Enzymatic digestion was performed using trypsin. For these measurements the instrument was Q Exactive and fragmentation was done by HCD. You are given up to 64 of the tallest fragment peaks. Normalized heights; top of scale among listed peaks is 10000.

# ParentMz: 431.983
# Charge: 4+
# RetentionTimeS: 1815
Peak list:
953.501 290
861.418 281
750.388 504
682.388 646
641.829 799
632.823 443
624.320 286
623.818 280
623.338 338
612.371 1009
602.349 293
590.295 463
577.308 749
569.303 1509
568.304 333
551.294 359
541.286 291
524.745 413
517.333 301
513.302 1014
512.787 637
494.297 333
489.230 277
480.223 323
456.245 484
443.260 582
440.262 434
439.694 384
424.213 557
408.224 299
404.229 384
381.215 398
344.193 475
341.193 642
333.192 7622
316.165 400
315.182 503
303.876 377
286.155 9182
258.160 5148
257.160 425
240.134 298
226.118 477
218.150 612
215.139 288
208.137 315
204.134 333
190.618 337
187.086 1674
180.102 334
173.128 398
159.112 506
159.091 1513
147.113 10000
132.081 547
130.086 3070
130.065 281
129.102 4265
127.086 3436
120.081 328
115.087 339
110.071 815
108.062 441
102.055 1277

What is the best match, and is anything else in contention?
KQSVEEIVRDHWAK
Reliability: firm, 99%

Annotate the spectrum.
[(102.06, "immonium E"), (110.07, "immonium H"), (120.08, "b2-H2O++"), (129.10, "y1-H2O"), (130.09, "y1-NH3"), (147.11, "y1"), (159.09, "immonium W"), (218.15, "y2"), (240.13, "b2-NH3"), (257.16, "b2"), (344.19, "b3"), (404.23, "y3"), (443.26, "b4"), (456.25, "y7++"), (512.79, "y8++"), (541.29, "y4"), (568.30, "y9-H2O++"), (577.31, "y9++"), (632.82, "y10-H2O++"), (641.83, "y10++")]

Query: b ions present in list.
b2, b3 and b4.

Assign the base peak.
At m/z 147.113: y1, corresponding to the last residue (K), charge 1+.

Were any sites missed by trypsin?
n = 2; after K1 and R9.